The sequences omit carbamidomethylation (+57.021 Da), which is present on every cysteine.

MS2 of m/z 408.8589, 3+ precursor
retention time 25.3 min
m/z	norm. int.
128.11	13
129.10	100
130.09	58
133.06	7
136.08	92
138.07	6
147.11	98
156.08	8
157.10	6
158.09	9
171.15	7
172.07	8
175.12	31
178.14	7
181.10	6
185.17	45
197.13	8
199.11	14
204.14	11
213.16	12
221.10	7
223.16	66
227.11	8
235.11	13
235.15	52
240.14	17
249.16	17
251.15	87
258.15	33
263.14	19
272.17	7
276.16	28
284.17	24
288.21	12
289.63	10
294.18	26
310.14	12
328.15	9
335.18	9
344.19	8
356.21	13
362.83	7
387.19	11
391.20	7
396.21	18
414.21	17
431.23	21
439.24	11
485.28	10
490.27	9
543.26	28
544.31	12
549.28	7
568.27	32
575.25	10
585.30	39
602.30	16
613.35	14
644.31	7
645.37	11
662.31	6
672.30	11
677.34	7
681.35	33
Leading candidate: HAHNYYYTR
Assignment confidence: 0.55
Alternatives: another sequence or form 0.45
Measured neutral mass: 1223.555 Da
What each peak is: {"Imm-Y": 136.08, "y1": 175.12, "y4": 602.30, "y3": 439.24, "b3-H2O": 328.15, "y1-NH3": 158.09}

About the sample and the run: The sample material stems from Bombyx mori. Experimental condition: material: whole animal; time: egg, freshly laid (white); stage: egg. The digesting enzyme was trypsin. Setup: Orbitrap Exploris 480, HCD.